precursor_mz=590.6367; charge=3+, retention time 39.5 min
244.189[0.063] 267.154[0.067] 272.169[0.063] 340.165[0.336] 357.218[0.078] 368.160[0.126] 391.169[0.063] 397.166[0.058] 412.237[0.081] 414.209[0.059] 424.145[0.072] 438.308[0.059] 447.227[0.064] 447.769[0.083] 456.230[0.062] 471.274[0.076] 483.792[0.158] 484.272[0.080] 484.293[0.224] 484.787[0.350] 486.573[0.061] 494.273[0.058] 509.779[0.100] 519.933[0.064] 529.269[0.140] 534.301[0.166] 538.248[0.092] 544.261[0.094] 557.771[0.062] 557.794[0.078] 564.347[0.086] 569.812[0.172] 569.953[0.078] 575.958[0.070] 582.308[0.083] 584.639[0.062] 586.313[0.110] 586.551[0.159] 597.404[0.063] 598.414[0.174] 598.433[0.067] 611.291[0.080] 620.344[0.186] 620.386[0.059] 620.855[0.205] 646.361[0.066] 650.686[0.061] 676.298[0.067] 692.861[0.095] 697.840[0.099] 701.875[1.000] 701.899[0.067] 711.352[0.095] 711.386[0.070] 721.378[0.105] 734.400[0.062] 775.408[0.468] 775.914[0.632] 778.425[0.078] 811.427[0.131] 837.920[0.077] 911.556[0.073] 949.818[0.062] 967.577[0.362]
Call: [Carbamidomethyl]-YFYTAVSRPGLGEPR
Estimated confidence: 25%
Could also be: none in contention
Explained peaks:
272.169: y2
534.301: y10^2
569.812: y11^2
620.344: y12^2
701.875: y13^2
775.408: y14^2
368.160: b2
692.861: y13-H2O^2
340.165: a2
584.639: parent-H2O^3
775.914: y14^2 iso1

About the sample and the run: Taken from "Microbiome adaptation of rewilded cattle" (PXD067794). Material from Bos taurus was analysed. The sample: material: feces; setting: rewilded free-ranging herd, forest and coastal foraging; extract: microbial cell protein, in-gel tryptic digest. For digestion, trypsin was used. Recorded on timsTOF Pro.